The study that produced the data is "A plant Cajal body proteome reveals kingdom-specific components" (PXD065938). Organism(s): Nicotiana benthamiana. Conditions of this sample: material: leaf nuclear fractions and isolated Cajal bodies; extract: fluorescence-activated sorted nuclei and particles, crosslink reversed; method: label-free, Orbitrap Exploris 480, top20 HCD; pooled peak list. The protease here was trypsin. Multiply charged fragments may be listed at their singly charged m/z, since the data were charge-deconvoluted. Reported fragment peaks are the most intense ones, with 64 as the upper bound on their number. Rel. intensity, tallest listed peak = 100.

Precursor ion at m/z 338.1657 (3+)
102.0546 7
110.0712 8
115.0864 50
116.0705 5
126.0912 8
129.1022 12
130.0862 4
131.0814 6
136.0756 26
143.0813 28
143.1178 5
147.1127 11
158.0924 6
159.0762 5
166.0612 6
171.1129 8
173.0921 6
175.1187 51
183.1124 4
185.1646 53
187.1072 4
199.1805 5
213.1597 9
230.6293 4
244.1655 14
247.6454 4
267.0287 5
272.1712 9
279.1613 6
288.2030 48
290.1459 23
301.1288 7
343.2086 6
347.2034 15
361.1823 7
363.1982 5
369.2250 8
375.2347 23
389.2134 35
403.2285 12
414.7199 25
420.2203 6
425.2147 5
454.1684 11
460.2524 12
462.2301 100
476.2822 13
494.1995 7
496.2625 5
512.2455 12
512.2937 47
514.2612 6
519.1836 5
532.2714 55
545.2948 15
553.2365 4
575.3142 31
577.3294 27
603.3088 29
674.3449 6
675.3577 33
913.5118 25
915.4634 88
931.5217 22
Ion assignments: {"110.0712": "imm(H)", "158.0924": "y1-NH3", "175.1187": "y1", "230.6293": "y4²⁺", "290.1459": "y2", "389.2134": "y3", "454.1684": "b4", "460.2524": "y4", "553.2365": "b5", "674.3449": "y6"}
Best hit: NSHDVAVDR (90%)
Chemical formula: C40H65N15O16
Theoretical neutral mass: 1011.4734 Da
Precursor mass error: +1.9 ppm
Bonds covered: 6 of 8
Observed mass: 1011.475 Da
Order not fixed by the main ion series: N1-H3